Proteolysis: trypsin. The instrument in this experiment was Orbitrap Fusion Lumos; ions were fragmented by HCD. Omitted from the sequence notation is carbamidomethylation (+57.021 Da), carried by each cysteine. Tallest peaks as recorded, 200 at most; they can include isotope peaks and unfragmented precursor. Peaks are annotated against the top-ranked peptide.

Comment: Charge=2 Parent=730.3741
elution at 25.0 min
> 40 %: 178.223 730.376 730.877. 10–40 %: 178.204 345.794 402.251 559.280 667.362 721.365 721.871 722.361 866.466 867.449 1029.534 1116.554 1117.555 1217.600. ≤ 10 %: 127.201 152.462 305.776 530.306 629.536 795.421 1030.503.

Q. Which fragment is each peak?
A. precursor^2 at 730.376; precursor^2 isotope at 730.877; y9 at 1116.554; y7 at 866.466; y5 at 667.362; precursor-17^2 at 721.871; y8 at 1029.534; precursor-18^2 at 721.365; y9 isotope at 1117.555; y3 at 402.251; y10 at 1217.600; y6 at 795.421; y4 at 530.306

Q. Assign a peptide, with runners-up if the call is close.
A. K(gg)TSYAQHQQVR - 99%